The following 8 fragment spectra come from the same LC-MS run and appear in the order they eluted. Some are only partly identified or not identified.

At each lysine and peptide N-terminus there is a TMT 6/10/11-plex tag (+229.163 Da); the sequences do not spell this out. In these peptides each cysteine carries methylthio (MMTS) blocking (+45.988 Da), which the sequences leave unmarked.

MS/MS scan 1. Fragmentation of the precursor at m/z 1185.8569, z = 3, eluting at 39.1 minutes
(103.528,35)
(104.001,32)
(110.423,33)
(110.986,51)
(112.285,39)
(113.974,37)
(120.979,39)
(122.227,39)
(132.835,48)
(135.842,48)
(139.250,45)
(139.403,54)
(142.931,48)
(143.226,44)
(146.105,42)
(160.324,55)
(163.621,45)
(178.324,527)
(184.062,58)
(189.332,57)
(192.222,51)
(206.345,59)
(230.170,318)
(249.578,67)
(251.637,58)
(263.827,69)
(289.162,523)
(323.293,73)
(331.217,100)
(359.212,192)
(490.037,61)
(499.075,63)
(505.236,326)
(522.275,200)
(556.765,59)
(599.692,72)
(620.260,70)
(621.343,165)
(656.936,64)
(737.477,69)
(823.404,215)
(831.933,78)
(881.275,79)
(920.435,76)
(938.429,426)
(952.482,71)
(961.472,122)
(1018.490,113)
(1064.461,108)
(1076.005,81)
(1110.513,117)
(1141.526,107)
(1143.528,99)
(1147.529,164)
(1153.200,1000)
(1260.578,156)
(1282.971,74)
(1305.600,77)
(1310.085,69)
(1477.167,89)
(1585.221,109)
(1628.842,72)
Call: EYVS[Phospho]N[Deamidated]DATQSDDEEKLQSQQTDTDGGR (confidence 50%); else EYVSNDATQS[Phospho]DDEEKLQSQQTDTDGGR with an M+1 precursor (confidence 20%); else EYVSNDAT[Phospho]QSDDEEKLQSQQTDTDGGR with an M+1 precursor (confidence 10%); else anything else (confidence 20%)
Assignments (best match): whole tag 230.170, y3 289.162, a1 331.217, b1 359.212, y5 505.236, b2 522.275, y6 620.260, b3 621.343, y13++ 831.933, y16++ 1018.490, y10 1064.461, y17++ 1076.005, y18-H2O++ 1110.513, parent-H3PO4+++ 1153.200, y21-H2O++ 1260.578, y12 1305.600, b24-H3PO4++ 1585.221

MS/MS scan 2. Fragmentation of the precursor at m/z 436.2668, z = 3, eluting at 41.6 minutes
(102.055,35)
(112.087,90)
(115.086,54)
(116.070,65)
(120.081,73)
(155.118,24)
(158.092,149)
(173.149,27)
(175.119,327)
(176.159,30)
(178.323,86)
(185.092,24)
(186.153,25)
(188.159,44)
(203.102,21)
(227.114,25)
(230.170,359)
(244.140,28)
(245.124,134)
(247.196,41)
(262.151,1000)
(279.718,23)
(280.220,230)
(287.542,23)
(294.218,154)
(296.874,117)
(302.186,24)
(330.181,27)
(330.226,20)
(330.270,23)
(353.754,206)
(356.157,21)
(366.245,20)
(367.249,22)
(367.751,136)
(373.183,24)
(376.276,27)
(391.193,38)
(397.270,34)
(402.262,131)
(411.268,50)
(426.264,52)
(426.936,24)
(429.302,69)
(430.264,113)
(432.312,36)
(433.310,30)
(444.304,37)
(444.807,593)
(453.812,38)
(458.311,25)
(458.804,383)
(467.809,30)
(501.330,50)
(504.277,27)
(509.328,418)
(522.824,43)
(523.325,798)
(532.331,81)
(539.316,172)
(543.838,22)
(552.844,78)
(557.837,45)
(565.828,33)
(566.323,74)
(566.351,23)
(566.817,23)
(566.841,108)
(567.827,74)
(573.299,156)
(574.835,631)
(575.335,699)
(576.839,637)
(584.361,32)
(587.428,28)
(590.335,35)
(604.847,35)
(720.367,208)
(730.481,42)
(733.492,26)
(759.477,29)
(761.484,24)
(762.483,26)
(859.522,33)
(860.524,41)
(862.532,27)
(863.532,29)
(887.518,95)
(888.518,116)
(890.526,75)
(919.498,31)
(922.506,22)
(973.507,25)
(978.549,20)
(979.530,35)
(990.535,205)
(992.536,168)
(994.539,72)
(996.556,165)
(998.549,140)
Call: KFS[Dehydrated]LESR (confidence 90%)
Molecular formula: C54[13C]8H101N13[15N]2O15 | Bonds covered: 6 of 6
Assignments: imm. E 102.055, imm. R-NH3 112.087, imm. F 120.081, y1-NH3 158.092, y1 175.119, whole tag 230.170, y2-H2O 244.140, y2-NH3 245.124, y2 262.151, b1++ 294.218, int(FS[Dehydrated]L) 330.181, b2++ 367.751, y3-H2O 373.183, y3 391.193, b3++ 402.262, parent-H2O+++ 430.264, b4++ 458.804, y4 504.277, b5++ 523.325, b6-H2O++ 557.837, b6++ 566.841, y5 573.299, b1 587.428, y6 720.367

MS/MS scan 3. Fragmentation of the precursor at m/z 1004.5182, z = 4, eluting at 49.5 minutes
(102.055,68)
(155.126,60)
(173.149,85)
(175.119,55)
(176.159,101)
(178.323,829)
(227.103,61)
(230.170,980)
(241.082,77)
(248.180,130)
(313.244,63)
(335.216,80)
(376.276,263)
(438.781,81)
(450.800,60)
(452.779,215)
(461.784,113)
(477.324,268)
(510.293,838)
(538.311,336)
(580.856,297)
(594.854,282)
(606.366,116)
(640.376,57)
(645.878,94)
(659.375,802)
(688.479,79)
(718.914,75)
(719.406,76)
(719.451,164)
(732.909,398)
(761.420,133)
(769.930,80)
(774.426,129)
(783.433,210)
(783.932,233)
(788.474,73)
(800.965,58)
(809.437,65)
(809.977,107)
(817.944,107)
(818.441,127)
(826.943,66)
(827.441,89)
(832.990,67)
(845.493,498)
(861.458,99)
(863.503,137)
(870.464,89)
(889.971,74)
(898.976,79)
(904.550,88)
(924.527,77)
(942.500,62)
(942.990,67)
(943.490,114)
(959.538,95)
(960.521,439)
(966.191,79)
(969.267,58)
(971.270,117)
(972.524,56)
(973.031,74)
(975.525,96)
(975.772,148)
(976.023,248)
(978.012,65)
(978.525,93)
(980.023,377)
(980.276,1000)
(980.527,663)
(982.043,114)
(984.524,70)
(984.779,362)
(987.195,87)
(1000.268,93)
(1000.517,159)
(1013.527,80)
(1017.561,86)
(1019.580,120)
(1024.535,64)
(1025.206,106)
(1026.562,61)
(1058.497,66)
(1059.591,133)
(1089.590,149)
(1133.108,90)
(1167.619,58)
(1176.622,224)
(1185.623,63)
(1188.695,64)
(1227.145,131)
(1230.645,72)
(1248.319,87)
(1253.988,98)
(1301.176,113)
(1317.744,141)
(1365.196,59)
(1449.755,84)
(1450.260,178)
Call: TKSENGLEFTSSGSANT[Phospho]ETTKVN[Deamidated]GSLETK (confidence 65%); else TKSENGLEFTSSGSAN[Deamidated]T[Phospho]ETTKVNGSLETK (confidence 25%)
Assignments (best match): imm. E 102.055, whole tag 230.170, y1 376.276, b4++ 452.779, y2 477.324, b6++ 538.311, b7++ 594.854, y3 606.366, b8++ 659.375, b2 688.479, y4 719.451, b9++ 732.909, b10-H2O++ 774.426, b10++ 783.433, b10++ M+1 783.932, y5-H2O 788.474, y11-H2O++ 809.977, b11-H2O++ 817.944, b11-NH3++ 818.441, b11++ 826.943, b11++ M+1 827.441, y6-H2O 845.493, b12-H2O++ 861.458, y6 863.503, b12++ 870.464, b13-H2O++ 889.971, b13++ 898.976, b4 904.550, b14++ 942.500, y7-H2O 960.521, b15++ 978.012, y7 978.525, parent-H3PO4++++ 980.023, parent-H3PO4++++ M+1 980.276, parent-H3PO4++++ M+2 980.527, y14-H3PO4++ 982.043, parent-NH3++++ 1000.268, parent-NH3++++ M+1 1000.517, y15-H3PO4++ 1017.561, y8-H2O 1059.591, y17-H3PO4++ 1089.590, y18-H3PO4++ 1133.108, y19-H3PO4++ 1176.622, b7 1188.695, y20-H3PO4++ 1227.145, b8 1317.744, y22-H3PO4++ 1365.196, y24-H3PO4++ 1450.260

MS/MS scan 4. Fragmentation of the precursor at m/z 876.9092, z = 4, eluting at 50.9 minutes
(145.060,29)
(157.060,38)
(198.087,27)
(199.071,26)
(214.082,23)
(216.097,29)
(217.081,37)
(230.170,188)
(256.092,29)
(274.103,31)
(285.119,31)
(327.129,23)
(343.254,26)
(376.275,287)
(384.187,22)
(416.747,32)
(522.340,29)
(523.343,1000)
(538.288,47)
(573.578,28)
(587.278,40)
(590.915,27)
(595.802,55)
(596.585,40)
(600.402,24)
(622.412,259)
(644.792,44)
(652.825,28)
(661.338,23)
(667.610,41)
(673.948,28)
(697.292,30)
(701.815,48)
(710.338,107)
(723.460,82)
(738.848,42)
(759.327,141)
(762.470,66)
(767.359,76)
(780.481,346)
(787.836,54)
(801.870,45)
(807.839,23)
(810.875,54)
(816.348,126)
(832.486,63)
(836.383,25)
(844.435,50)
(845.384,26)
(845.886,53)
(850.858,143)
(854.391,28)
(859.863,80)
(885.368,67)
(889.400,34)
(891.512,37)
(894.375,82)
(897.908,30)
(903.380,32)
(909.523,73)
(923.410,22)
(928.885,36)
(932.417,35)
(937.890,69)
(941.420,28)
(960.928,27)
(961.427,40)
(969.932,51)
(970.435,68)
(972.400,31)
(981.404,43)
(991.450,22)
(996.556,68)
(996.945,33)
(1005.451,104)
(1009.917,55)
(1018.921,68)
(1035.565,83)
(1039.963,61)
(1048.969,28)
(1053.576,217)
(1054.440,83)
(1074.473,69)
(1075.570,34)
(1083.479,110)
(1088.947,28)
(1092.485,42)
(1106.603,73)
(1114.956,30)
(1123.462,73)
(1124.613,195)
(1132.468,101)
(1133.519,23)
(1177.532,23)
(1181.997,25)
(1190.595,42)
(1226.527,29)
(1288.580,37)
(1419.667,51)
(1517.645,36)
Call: LTRYS[Phospho]QDDNDGGSSSSGASSVAGSQGTVFK with an M+1 precursor (confidence 95%)
Molecular formula: C136[13C]8H230N39[15N]2O58P | Bonds covered: 18 of 29
Assignments: int(GS) 145.060, int(SQ-H2O) 198.087, int(SQ) 216.097, whole tag 230.170, b1 343.254, y1 376.275, b5-H3PO4++ 416.747, y2 523.343, b7-H3PO4++ 538.288, b7++ 587.278, b8-H3PO4++ 595.802, b3 600.402, y3 622.412, b8++ 644.792, b9-H3PO4++ 652.825, b9++ 701.815, b10-H3PO4++ 710.338, y4 723.460, b11-H3PO4++ 738.848, b10++ 759.327, y5-H2O 762.470, b12-H3PO4++ 767.359, y5 780.481, b11++ 787.836, b12-NH3++ 807.839, b13-H3PO4++ 810.875, b12++ 816.348, b5-H3PO4 832.486, b13-H2O++ 850.858, b14-H3PO4++ 854.391, b13++ 859.863, y6-NH3 891.512, b14-H2O++ 894.375, b15-H3PO4++ 897.908, b14++ 903.380, b15-H2O++ 937.890, b16-H3PO4++ 941.420, b17-H3PO4++ 969.932, b17-H3PO4++ M+1 970.435, b16-H2O++ 981.404, b18-H3PO4++ 1005.451, b17-H2O++ 1009.917, b17++ 1018.921, y8-NH3 1035.565, b19-H3PO4++ 1048.969, b18++ 1054.440, b7-H3PO4 1075.570, b19-H2O++ 1088.947, b20-H3PO4++ 1092.485, y9-NH3 1106.603, b20-H2O++ 1132.468, b22-H3PO4++ 1177.532, b21-H2O++ 1181.997, b8-H3PO4 1190.595, b22++ 1226.527, b8 1288.580, b10-H3PO4 1419.667, b10 1517.645

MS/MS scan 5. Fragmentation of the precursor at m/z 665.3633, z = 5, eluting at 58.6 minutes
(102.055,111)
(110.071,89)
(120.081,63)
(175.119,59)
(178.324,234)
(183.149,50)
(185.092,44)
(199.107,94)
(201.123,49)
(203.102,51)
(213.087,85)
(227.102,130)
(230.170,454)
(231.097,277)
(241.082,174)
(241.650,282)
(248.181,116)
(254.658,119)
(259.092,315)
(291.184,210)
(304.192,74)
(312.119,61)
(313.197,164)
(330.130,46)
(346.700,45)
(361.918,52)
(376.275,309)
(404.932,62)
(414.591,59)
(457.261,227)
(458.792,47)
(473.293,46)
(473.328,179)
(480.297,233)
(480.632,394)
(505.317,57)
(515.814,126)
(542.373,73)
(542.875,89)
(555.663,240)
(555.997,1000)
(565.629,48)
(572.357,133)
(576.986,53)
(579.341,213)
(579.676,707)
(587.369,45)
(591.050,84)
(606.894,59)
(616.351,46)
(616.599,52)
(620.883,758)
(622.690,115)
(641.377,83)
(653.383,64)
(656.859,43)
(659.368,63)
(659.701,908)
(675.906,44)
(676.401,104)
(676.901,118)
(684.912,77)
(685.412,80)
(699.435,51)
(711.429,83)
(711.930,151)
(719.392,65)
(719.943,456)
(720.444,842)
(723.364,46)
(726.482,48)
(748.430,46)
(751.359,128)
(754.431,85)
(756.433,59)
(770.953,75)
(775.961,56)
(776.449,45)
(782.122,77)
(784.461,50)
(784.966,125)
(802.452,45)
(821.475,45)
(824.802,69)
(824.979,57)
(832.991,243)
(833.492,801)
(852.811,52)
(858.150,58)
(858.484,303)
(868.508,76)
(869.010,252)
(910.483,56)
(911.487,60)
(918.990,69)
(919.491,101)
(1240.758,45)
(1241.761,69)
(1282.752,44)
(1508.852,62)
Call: GTS[Phospho]PVTQVKDETTAQPLNLSSRPK with an M+1 precursor (confidence 80%); else GT[Phospho]SPVTQVKDETTAQPLNLSSRPK with an M+1 precursor (confidence 10%); else GT[Phospho]SPVTQ[Deamidated]VKDETTAQPLNLSSRPK (confidence 10%)
Assignments (best match): imm. E 102.055, whole tag 230.170, y1 376.275, b3-H3PO4 457.261, y6++ 458.792, y2 473.328, y7++ 515.814, y8++ 572.357, y9++ 620.883, b5-H3PO4 653.383, y10-H2O++ 675.906, y10-NH3++ 676.401, y10-NH3++ M+1 676.901, y10++ 684.912, y10++ M+1 685.412, y4-NH3 699.435, y11-H2O++ 711.429, y11-H2O++ M+1 711.930, a5 723.364, y16+++ 748.430, b5 751.359, b6-H3PO4 754.431, y12++ 770.953, y13++ 821.475, y9 1240.758, y9 M+1 1241.761

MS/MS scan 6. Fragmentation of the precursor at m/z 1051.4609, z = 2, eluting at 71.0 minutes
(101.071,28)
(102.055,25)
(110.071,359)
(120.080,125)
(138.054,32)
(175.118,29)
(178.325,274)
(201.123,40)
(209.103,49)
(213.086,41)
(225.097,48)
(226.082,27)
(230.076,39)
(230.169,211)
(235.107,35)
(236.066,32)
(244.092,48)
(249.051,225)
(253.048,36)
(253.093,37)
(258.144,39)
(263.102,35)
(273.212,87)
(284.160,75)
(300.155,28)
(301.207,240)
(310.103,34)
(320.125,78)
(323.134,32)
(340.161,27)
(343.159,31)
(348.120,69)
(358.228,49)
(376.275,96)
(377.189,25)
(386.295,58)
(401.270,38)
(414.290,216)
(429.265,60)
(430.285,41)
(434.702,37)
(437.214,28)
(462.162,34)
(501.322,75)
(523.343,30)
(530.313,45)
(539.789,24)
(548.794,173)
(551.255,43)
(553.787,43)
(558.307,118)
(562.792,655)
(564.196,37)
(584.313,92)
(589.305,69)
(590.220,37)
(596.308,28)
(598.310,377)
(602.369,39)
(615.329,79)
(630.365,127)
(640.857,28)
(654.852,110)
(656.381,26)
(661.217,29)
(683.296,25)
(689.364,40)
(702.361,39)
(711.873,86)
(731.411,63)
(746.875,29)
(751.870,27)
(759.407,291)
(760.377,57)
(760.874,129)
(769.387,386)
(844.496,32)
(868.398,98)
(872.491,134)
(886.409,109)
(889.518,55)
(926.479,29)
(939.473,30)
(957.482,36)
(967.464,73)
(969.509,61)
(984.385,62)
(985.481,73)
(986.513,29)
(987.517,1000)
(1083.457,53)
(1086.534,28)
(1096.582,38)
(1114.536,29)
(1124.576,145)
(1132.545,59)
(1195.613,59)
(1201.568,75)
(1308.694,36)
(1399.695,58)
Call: AISEELDHALNDM[Oxidation]TS[Phospho]M (confidence 75%); else AISEELDHALNDM[Oxidation]T[Phospho]SM (confidence 20%)
The site of the modification is ambiguous.
Assignments (best match): imm. E 102.055, imm. H 110.071, int(IS) 201.123, int(HA) 209.103, int(DH-CO) 225.097, int(ND) 230.076, whole tag 230.169, int(DH) 253.093, a1 273.212, b1 301.207, y3-H3PO4 320.125, int(LND) 343.159, a2 386.295, b2 414.290, int(LDHA) 437.214, b3 501.322, b8-H2O++ 553.787, b8++ 562.792, b9-H2O++ 589.305, b9++ 598.310, a4 602.369, b4 630.365, b10++ 654.852, b11++ 711.873, a5 731.411, b5 759.407, b12-H2O++ 760.377, b12-NH3++ 760.874, b12++ 769.387, a6 844.496, b6 872.491, b7-H2O 969.509, b7 987.517, a8 1096.582, b8 1124.576, b9 1195.613, b10 1308.694

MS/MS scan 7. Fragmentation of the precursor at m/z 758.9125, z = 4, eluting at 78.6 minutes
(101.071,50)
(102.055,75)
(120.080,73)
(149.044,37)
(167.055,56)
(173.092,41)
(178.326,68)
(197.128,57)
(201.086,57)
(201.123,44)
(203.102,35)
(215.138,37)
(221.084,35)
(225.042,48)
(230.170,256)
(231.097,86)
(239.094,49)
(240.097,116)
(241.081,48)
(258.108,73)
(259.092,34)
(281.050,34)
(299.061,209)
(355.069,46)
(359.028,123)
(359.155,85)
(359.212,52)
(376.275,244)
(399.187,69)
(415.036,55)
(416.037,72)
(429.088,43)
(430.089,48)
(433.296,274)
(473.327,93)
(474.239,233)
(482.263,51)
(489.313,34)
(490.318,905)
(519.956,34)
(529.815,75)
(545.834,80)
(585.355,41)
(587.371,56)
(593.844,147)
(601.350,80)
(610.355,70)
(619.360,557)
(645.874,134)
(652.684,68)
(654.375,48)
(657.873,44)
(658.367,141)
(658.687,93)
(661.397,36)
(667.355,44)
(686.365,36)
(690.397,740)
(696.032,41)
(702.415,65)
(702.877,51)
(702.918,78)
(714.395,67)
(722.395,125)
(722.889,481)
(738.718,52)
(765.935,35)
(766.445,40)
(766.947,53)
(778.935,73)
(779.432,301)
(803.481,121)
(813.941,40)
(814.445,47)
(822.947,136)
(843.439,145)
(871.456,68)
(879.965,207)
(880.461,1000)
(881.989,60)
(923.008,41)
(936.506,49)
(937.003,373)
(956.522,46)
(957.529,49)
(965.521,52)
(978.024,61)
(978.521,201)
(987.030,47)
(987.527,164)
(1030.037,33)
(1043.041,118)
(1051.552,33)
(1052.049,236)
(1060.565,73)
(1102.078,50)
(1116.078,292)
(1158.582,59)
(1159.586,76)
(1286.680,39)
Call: EN[Deamidated]KNLQQEISDLTEQIAEGGK (confidence 95%)
Molecular formula: C121[13C]12H221N30[15N]3O46 | Bonds covered: 17 of 20
Assignments: imm. Q 101.071, imm. E 102.055, whole tag 230.170, int(AEG-H2O) 240.097, int(AEG) 258.108, int(TEQ) 359.155, b1 359.212, y1 376.275, y2 433.296, b2 474.239, y3 490.318, b5++ 529.815, b6++ 593.844, y4-H2O 601.350, y4 619.360, b7++ 657.873, y11-H2O++ 686.365, y5 690.397, b8++ 722.395, b9++ 778.935, y6 803.481, b10-NH3++ 813.941, b10-NH3++ M+1 814.445, b11-NH3++ 871.456, b11++ 879.965, b12++ 936.506, b13-H2O++ 978.024, b13-NH3++ 978.521, b13++ 987.030, b14-NH3++ 1043.041, b14++ 1051.552

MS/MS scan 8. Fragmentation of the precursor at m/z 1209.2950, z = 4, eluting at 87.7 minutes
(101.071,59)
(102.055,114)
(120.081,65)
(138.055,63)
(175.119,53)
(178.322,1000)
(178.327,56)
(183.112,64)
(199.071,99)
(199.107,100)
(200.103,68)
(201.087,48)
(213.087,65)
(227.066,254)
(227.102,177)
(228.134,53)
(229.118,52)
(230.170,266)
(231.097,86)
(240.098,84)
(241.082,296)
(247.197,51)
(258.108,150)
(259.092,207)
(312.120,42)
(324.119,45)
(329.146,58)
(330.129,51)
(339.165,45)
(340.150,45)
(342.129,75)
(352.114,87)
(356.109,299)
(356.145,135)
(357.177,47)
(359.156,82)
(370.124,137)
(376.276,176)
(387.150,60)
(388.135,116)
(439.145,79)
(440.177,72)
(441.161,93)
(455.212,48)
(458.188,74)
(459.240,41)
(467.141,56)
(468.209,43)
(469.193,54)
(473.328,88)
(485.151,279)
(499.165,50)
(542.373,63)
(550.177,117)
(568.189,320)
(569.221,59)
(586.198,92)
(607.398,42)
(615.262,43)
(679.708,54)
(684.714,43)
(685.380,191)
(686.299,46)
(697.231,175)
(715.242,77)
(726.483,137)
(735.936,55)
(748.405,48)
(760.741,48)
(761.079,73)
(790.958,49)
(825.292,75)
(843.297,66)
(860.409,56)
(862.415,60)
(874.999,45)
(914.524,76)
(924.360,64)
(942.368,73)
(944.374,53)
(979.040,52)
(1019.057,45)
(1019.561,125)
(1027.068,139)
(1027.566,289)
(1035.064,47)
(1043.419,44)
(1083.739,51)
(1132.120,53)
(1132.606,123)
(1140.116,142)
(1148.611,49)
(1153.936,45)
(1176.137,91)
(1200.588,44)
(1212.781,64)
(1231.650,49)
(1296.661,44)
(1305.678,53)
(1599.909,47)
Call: S[Phospho]DEETEQVEEQYEEEEEAQEEEEVQEEEKPRPK (confidence 30%); else SDEETEQVEEQY[Phospho]EEEEEAQEEEEVQEEEKPRPK (confidence 15%); else SDEET[Phospho]EQVEEQYEEEEEAQEEEEVQEEEKPRPK (confidence 15%); else anything else (confidence 40%)
The site of the modification is ambiguous.
Assignments (best match): imm. Q 101.071, imm. E 102.055, whole tag 230.170, y1 376.276, y2 473.328, y5++ 542.373, y4 726.483, y8++ 735.936, y9-H2O++ 790.958, y5 1083.739, y6 1212.781

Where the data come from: The sample derives from Mus musculus. The study asks how the natural compound Corylin delays aging in mice, using proteome, phosphoproteome and lysine acetylome profiling of quadriceps, kidney and liver from male and female mice. Young, aged, and aged Corylin-treated mice are compared, with samples multiplexed by TMT 10-plex labeling alongside a pooled reference channel. These runs are the phosphoproteome part. The sample: strain: C57BL/6J; material: quadriceps muscle; extract: TiO2 phosphopeptide enrichment (acetyl-lysine flow-through); sex: female; mixed groups: young, aged, aged + Corylin, pooled reference. Proteolysis was carried out with trypsin. The instrument in this experiment was Orbitrap Fusion Lumos.